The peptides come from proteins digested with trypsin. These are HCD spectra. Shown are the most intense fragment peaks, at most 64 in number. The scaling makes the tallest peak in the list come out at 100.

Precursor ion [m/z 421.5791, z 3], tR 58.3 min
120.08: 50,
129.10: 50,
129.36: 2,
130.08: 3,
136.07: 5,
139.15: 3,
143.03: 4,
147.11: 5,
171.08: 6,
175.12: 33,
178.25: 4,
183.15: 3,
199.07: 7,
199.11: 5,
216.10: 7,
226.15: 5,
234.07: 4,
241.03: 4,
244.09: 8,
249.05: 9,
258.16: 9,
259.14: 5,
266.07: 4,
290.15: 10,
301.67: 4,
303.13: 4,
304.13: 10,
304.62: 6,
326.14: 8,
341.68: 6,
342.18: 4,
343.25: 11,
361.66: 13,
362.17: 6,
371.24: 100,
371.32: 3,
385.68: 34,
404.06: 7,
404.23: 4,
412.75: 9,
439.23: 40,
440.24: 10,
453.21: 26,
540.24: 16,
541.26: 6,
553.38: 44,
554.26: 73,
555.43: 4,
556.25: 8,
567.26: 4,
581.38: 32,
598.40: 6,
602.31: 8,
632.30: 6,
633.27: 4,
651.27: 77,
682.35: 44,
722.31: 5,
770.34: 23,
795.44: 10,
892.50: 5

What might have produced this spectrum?
RTLPLKDYTR
Certainty: 99%

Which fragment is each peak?
136.07: imm(Y); 175.12: y1; 258.16: b2; 259.14: y2-17; 341.68: y5^2; 343.25: a3; 371.24: b3; 412.75: b7^2; 439.23: y3; 553.38: a5; 554.26: y4; 581.38: b5; 682.35: y5; 795.44: y6; 892.50: y7

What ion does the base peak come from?
m/z 371.24 is identified as b3, representing the first 3 residues (RTL), charge 1+.